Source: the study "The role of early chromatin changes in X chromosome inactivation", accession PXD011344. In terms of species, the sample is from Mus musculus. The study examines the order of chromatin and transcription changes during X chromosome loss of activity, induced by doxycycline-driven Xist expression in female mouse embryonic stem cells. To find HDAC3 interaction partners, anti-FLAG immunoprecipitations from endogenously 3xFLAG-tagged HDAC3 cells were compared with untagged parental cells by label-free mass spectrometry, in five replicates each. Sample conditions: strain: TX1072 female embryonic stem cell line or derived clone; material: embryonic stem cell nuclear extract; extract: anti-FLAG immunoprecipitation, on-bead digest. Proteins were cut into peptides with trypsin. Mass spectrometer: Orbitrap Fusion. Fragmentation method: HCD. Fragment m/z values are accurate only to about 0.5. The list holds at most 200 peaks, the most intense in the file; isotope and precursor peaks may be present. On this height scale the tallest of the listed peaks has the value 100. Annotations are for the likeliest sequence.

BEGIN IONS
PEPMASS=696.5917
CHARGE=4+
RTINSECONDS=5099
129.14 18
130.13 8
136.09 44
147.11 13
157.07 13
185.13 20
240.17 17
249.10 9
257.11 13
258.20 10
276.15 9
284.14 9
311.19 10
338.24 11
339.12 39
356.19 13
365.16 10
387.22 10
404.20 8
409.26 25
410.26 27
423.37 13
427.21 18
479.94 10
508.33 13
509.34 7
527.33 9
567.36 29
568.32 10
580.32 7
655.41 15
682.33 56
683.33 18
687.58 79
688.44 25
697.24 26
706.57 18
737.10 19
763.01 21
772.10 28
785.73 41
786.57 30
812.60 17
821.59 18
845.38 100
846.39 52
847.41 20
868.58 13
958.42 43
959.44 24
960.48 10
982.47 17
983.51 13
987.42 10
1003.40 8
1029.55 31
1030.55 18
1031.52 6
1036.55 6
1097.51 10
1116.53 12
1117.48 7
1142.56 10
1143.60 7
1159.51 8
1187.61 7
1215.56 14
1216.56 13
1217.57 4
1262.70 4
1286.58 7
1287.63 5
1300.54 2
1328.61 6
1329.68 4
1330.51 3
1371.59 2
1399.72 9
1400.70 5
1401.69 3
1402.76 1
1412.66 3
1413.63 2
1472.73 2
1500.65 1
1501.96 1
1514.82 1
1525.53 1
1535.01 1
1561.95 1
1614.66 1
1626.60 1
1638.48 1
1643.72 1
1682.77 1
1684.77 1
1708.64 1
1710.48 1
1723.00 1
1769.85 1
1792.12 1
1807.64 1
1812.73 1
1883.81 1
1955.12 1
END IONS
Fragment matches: y1-H2O or b2++ 129.14; imm(Y) 136.09; y1 147.11; b2-NH3 240.17; b2 257.11; y2 276.15; y4++ 284.14; b3-H2O 338.24; b3-NH3 339.12; b3 356.19; y3-NH3 387.22; y3 404.20; b4-H2O 409.26; b4-NH3 410.26; y6++ 423.37; b4 427.21; y7++ 479.94; y4 567.36; y4 M+1 568.32; b6 655.41; y5 682.33; y5 M+1 683.33; b13-H2O++ 706.57; b14-H2O++ 763.01; b14++ 772.10; b15-H2O++ 812.60; b15++ 821.59; y6 845.38; y6 M+1 846.39; y7 958.42; y7 M+1 959.44; y8 1029.55; y8 M+1 1030.55; b10-H2O 1097.51; y9 1142.56; y9 M+1 1143.60; b12 1300.54; y23++ 1328.61; b13-NH3 1412.66; b13-NH3 M+1 1413.63; y15 1769.85
Assignment: QQVAPMDDETGKELVLALYDYQEK - 0.99
Mass error: +0.2 ppm
Bonds covered: 17 of 23
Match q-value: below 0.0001
Protein match: Spectrin alpha chain, non-erythrocytic 1 (Sptan1, P16546)